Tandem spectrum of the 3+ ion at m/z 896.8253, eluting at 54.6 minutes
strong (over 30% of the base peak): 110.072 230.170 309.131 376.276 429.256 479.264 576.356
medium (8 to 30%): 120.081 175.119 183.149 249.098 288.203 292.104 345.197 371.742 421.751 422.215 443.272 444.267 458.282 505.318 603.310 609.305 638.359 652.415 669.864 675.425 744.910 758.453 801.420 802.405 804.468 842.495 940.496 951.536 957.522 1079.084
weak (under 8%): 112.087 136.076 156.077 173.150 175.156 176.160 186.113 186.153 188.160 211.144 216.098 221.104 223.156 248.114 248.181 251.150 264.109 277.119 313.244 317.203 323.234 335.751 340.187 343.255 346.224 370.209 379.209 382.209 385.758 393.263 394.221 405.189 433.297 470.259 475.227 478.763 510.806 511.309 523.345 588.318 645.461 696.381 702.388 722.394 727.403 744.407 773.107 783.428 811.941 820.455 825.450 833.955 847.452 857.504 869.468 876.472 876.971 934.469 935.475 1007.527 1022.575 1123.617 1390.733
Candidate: (tmt)-LRK(succ)DDPIGNLNTAFEVAEK(tmt) - leaning
Precursor neutral mass: 2687.454 Da
Assignments: 479.264: b5++; 230.170: tag ion; 376.276: y1+; 576.356: y3+; 957.522: b5+; 120.081: imm. F; 675.425: y4+; 421.751: b4++; 505.318: y2+; 951.536: y6+; 804.468: y5+; 669.864: b9++; 940.496: b5-NH3+; 842.495: b4+; 783.428: b11++; 1022.575: y7+; 343.255: b1+; 833.955: b12++; 394.221: y5-NH3++; 869.468: b13++; 470.259: b5-H2O++; 112.087: imm. R-NH3; 382.209: internal PIGN; 1123.617: y8+; 1007.527: b15++

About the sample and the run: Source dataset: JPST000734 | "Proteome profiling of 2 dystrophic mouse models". Derived from Mus musculus. Sample details: strain: C57BL/6 background; material: tibialis anterior muscle; health: mixed: healthy and Duchenne muscular dystrophy models; time: 16 weeks of age; multiplexed genotypes: wild type, mdx, mdx52 (3 mice each); fraction: IEF fraction 29. The digest was prepared with trypsin. Fragmentation by HCD; spectra measured on Q Exactive.